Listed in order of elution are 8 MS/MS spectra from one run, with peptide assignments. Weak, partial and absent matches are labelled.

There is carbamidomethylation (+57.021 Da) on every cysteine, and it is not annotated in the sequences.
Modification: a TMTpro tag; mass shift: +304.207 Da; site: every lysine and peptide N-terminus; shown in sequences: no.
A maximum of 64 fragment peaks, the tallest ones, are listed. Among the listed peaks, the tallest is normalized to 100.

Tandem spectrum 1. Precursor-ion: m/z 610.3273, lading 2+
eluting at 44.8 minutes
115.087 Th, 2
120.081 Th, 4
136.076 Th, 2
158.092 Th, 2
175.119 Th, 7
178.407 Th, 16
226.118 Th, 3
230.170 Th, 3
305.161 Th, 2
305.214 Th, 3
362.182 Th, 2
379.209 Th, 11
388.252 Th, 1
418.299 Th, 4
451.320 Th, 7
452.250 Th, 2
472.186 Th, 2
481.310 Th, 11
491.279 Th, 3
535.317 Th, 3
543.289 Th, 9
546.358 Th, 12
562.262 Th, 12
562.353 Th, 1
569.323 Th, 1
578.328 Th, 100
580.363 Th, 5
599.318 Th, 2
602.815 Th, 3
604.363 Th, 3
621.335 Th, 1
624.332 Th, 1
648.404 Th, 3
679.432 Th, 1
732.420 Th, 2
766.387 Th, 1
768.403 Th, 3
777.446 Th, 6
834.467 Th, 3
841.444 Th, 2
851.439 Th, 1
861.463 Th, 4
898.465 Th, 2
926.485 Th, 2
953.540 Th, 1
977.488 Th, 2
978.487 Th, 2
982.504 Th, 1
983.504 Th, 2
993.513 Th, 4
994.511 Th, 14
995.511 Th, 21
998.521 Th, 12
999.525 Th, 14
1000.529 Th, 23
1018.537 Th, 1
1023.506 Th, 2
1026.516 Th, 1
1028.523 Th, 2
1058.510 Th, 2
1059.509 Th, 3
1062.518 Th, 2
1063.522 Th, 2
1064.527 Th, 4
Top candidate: M[+15.9949]FLEGFR (90%)
Error: +0.7 ppm
Bond coverage: 5 of 6
Order not fixed by the main ion series: L3-E4
What each peak is: prec-CH4SO 2+ = 578.328; y(3) = 379.209; y(1) = 175.119; b(4)-CH4SO = 777.446; immonium F = 120.081; b(5)-CH4SO = 834.467; y(6) = 768.403; tag ion = 305.214; b(2)-CH4SO = 535.317; b(3)-CH4SO = 648.404; b(2) = 599.318; y(1)-NH3 = 158.092; y(2)-NH3 = 305.161; b(4) = 841.444; y(3)-NH3 = 362.182; b(1) = 452.250; b(5) = 898.465; y(5) = 621.335

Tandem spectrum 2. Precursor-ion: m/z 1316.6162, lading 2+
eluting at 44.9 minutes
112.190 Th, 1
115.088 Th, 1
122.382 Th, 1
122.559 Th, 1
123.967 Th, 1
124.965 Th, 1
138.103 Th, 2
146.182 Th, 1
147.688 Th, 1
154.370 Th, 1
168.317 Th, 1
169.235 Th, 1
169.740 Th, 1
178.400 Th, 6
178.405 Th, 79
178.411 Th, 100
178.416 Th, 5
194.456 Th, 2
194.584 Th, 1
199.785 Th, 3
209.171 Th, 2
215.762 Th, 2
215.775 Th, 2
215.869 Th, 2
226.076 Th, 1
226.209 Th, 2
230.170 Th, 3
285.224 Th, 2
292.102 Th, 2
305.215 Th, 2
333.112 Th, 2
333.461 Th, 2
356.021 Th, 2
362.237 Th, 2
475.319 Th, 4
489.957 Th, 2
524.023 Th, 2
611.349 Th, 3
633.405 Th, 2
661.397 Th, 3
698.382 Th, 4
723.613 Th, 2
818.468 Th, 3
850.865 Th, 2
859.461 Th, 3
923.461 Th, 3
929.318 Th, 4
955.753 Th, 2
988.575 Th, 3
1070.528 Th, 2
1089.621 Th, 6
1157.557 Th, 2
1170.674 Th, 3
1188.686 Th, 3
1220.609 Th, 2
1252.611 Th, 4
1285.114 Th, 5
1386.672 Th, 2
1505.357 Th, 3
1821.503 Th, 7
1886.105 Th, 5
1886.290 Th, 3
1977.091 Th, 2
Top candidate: GLWM[+15.9949]DCVTQSTGMM[+15.9949]SCK (45%) / GLWM[+15.9949]DCVTQSTGM[+15.9949]MSCK (45%)
What each peak is (best match): b(2) = 475.319; y(3) = 698.382; b(5) = 923.461; y(2) = 611.349; b(5)-CH4SO = 859.461; b(3) = 661.397; y(8)-CH4SO = 1157.557; y(10)-CH4SO = 1386.672; tag ion = 305.215; y(7)-CH4SO = 1070.528; a(3) = 633.405; b(1) = 362.237

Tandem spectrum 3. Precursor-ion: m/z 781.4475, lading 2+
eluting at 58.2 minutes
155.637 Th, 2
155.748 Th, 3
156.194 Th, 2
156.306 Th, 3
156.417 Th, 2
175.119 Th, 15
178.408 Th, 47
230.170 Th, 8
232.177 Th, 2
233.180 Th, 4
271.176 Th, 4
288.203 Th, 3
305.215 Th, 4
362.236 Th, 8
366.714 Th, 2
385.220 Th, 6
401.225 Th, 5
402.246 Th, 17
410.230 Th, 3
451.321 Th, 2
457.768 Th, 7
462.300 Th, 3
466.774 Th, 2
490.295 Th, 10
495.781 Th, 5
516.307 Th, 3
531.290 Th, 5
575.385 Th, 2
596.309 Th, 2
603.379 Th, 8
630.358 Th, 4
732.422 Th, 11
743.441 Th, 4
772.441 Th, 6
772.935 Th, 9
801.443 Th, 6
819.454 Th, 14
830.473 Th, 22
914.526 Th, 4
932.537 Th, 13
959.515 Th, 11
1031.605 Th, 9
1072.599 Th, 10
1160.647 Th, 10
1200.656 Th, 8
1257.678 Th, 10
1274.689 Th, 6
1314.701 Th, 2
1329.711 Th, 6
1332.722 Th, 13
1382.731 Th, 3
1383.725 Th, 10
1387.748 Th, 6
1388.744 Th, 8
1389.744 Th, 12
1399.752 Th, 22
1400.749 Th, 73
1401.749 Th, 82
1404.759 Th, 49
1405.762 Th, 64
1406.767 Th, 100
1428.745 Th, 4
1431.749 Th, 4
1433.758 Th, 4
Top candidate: GQLESIVENIR (99%)
Error: +0.5 ppm
Bond coverage: 10 of 10
Order not fixed by the main ion series: none
What each peak is: y(7) = 830.473; y(3) = 402.246; y(1) = 175.119; b(5) = 819.454; b(6) = 932.537; b(4) = 732.422; y(8) = 959.515; b(2) = 490.295; b(8) = 1160.647; y(9) = 1072.599; b(7) = 1031.605; prec-NH3 2+ = 772.935; b(1) = 362.236; y(10) = 1200.656; b(3) = 603.379; y(3)-NH3 = 385.220; b(5)-H2O = 801.443; b(9) = 1274.689; prec-H2O 2+ = 772.441; y(4) = 531.290; y(5) = 630.358; b(6)-H2O = 914.526; tag ion = 305.215; y(6) = 743.441; y(2)-NH3 = 271.176; y(2) = 288.203; a(2) = 462.300; a(3) = 575.385

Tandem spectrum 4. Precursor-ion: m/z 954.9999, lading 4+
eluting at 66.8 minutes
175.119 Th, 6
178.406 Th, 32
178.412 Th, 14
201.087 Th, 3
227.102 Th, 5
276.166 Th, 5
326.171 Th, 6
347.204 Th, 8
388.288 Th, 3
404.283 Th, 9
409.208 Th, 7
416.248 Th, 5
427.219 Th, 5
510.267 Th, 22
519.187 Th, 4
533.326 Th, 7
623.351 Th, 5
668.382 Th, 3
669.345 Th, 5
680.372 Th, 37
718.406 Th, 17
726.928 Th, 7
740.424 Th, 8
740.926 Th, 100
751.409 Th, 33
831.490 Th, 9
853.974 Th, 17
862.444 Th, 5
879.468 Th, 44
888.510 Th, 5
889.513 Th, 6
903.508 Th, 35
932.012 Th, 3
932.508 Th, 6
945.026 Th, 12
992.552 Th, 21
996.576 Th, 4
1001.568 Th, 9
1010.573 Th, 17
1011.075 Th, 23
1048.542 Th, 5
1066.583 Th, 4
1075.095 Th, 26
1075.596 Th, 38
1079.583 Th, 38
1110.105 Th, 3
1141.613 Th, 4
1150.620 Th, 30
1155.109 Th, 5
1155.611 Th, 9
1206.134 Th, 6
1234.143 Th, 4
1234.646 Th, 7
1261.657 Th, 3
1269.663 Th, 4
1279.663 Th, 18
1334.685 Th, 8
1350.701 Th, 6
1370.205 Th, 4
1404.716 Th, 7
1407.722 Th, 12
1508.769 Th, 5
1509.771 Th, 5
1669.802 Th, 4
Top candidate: VEGQLGCKPEVTIECTGAEASIQAGIYATR (99%)
Error: +0.6 ppm
Bond coverage: 26 of 29
Order not fixed by the main ion series: G3-Q4, P9-E10, T12-I13
What each peak is: b(8) 2+ = 740.926; y(8) = 879.468; b(14) 2+ M+1 = 1075.596; y(10) = 1079.583; y(6) = 680.372; b(11) 2+ = 903.508; y(7) = 751.409; y(11) = 1150.620; b(14) 2+ = 1075.095; b(13) 2+ M+1 = 1011.075; y(4) = 510.267; y(9) = 992.552; y(12) = 1279.663; b(4) = 718.406; b(10) 2+ = 853.974; b(13) 2+ = 1010.573; b(12)-H2O 2+ = 945.026; y(14) = 1407.722; b(5) = 831.490; b(15) 2+ M+1 = 1155.611; b(13)-H2O 2+ = 1001.568; b(1) = 404.283; y(3) = 347.204; b(2) = 533.326; b(21)-NH3 2+ = 1404.716; b(17) 2+ M+1 = 1234.646; internal PEV = 326.171; y(13) = 1350.701; y(1) = 175.119; y(2) = 276.166; y(15) M+1 = 1509.771; internal PE = 227.102; y(5) = 623.351; internal PEVTIE = 669.345; b(6) = 888.510; y(8)-NH3 = 862.444; y(15) = 1508.769; b(7) = 1048.542; internal PEVT = 427.219; b(15) 2+ = 1155.109; b(14)-NH3 2+ = 1066.583; b(18) 2+ = 1269.663; b(17) 2+ = 1234.143; internal AE = 201.087; y(12)-H2O = 1261.657

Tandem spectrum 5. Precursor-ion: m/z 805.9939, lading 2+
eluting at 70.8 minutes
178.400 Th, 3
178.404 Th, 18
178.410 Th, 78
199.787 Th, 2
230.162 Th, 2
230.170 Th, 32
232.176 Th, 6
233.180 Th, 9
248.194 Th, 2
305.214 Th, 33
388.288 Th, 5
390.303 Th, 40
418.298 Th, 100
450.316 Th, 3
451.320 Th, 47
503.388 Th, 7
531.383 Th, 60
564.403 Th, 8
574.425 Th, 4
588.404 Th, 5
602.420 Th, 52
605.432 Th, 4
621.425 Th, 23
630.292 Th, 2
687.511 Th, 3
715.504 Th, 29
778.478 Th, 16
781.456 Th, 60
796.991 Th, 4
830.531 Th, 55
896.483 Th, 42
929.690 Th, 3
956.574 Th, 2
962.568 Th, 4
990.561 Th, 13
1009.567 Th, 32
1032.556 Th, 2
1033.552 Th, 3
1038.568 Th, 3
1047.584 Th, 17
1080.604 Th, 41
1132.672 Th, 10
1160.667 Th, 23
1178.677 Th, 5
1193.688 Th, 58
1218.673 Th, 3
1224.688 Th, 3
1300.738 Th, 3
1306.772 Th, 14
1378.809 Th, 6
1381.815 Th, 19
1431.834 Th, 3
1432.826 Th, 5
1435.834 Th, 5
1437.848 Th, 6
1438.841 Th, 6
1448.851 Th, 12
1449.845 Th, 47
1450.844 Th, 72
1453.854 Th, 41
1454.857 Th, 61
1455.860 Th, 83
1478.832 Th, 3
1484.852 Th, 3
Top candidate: ILALDCGLK (99%)
Error: +0.6 ppm
Bond coverage: 8 of 8
Order not fixed by the main ion series: none
What each peak is: b(1) = 418.298; y(4) = 781.456; b(2) = 531.383; y(8) = 1193.688; b(5) = 830.531; b(3) = 602.420; y(1) = 451.320; y(5) = 896.483; y(7) = 1080.604; a(1) = 390.303; tag ion = 305.214; y(6) = 1009.567; b(4) = 715.504; b(8) = 1160.667; y(3) = 621.425; b(7) = 1047.584; b(6) = 990.561; a(8) = 1132.672; y(2) = 564.403; a(2) = 503.388; a(6) = 962.568; a(3) = 574.425; prec-H2O 2+ = 796.991; a(4) = 687.511

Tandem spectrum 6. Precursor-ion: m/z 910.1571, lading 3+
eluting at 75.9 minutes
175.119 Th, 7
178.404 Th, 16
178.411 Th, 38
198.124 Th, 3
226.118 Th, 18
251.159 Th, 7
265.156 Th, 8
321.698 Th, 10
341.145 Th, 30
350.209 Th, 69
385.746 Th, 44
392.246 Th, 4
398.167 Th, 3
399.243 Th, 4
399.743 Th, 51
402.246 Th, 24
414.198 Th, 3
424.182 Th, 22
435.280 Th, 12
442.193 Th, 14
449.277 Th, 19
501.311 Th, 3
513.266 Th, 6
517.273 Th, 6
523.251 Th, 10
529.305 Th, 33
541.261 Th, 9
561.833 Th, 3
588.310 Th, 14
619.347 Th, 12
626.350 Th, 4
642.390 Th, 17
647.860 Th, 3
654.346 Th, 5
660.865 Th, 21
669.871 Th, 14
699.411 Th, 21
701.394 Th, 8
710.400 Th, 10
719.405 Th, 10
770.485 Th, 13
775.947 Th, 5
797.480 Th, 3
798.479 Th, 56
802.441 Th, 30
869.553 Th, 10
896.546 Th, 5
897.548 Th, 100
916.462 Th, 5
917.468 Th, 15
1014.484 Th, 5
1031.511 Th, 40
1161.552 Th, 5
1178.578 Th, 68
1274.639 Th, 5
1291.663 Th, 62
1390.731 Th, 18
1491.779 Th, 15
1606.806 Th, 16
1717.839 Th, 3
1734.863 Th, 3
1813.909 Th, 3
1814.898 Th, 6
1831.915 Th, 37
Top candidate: SHIGVVPQDTVLFNDTIADNIR (99%)
Error: -0.8 ppm
Bond coverage: 20 of 21
Order not fixed by the main ion series: N20-I21
What each peak is: b(6) = 897.548; b(4) 2+ = 350.209; y(10) = 1178.578; y(11) = 1291.663; b(5) = 798.479; b(5) 2+ = 399.743; y(9) = 1031.511; y(16) = 1831.915; b(2) = 529.305; y(7) = 802.441; internal PQD = 341.145; y(3) = 402.246; b(10)-H2O 2+ = 660.865; b(4) = 699.411; b(6) 2+ = 449.277; internal PQ = 226.118; y(12) = 1390.731; b(3) = 642.390; y(14) = 1606.806; y(8) = 917.468; y(13) = 1491.779; b(10) 2+ = 669.871; y(5) = 588.310; internal PQDT = 442.193; a(5) = 770.485; b(9) 2+ = 619.347; a(6) = 869.553; b(11) 2+ = 719.405; b(3) 2+ = 321.698; b(11)-H2O 2+ = 710.400; internal PQDTV = 541.261; b(2) 2+ = 265.156; y(6) = 701.394; y(1) = 175.119; y(4) = 517.273; y(16)-NH3 = 1814.898; internal PQDTVL = 654.346; y(11)-NH3 = 1274.639; y(16) 2+ = 916.462; y(10)-NH3 = 1161.552; b(12) 2+ = 775.947; y(9)-NH3 = 1014.484; b(1) = 392.246; a(2) = 501.311; y(16)-H2O = 1813.909; b(8) 2+ = 561.833; internal PQ-CO = 198.124; internal IADN = 414.198; y(15) = 1734.863; y(15)-NH3 = 1717.839

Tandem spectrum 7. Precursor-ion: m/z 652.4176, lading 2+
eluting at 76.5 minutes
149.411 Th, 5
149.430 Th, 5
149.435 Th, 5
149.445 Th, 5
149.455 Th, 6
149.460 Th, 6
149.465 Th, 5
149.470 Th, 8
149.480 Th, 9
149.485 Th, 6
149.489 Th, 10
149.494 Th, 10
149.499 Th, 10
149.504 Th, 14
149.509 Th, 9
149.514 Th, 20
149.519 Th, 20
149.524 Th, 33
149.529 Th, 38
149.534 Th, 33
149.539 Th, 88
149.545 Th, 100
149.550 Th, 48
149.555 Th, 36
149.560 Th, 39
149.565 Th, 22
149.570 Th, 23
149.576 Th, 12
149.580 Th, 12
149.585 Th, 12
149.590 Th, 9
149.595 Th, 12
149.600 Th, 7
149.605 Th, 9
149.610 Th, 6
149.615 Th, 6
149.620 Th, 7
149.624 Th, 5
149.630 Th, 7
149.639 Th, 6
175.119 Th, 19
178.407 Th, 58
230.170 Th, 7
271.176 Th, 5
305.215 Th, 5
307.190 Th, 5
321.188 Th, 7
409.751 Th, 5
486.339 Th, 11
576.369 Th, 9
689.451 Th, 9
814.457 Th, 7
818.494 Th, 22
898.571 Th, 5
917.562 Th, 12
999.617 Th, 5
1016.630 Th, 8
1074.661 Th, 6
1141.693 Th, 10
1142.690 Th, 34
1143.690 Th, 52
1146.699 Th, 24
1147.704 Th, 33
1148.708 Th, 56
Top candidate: TGLIEVVLR (90%)
Error: +0.8 ppm
Bond coverage: 7 of 8
Order not fixed by the main ion series: G2-L3
What each peak is: b(5) = 818.494; y(1) = 175.119; b(6) = 917.562; y(4) = 486.339; b(4) = 689.451; b(3) = 576.369; b(7) = 1016.630; y(8) = 898.571; y(2)-NH3 = 271.176; tag ion = 305.215

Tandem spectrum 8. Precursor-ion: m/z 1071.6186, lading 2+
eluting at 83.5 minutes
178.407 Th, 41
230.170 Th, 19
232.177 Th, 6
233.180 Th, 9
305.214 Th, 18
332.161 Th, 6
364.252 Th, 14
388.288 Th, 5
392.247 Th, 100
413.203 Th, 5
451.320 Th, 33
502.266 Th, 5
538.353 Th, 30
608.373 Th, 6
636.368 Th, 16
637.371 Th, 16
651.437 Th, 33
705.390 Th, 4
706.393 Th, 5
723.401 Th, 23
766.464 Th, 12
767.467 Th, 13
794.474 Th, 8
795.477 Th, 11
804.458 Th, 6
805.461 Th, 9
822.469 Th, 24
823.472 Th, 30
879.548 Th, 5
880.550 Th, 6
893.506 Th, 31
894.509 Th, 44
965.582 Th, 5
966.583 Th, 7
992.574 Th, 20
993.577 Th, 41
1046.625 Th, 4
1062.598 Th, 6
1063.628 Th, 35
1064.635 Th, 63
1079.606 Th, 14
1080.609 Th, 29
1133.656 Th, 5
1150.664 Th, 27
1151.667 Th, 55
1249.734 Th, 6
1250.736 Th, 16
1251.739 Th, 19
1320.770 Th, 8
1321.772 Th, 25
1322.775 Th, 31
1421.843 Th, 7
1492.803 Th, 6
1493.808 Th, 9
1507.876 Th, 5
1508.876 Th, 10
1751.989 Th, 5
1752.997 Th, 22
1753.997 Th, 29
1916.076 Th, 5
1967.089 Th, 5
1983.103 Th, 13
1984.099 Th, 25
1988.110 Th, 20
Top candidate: SPFSVAVSPSLDLSK (99%)
Error: -0.1 ppm
Bond coverage: 13 of 14
Order not fixed by the main ion series: P2-F3
What each peak is: b(1) = 392.247; y(7) = 1063.628; y(3) = 651.437; y(1) = 451.320; b(6) = 893.506; y(2) = 538.353; y(8) = 1150.664; b(5) = 822.469; b(4) = 723.401; b(7) = 992.574; tag ion = 305.214; b(3) = 636.368; a(1) = 364.252; b(8) = 1079.606; y(4) = 766.464; a(5) = 794.474; y(10) = 1320.770; y(6) = 966.583; a(3) = 608.373; b(5)-H2O = 804.458; internal PFS = 332.161; y(9) = 1249.734; internal PFSVA = 502.266; y(5) = 879.548; internal PSLD = 413.203; b(4)-H2O = 705.390

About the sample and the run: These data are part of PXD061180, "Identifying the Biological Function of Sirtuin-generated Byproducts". Derived from Homo sapiens. Conditions of this sample: strain: HCT116; material: cell lysate; extract: soluble fraction after 48-58 °C heat gradient; multiplexed treatments: water control, O-acetyl-ADP-ribose, ADP-ribose, nicotinamide, NAD, AMP (1 mM each). Peptides were generated by digestion with trypsin. The measurements used Orbitrap Fusion Lumos as the mass spectrometer and HCD for fragmentation.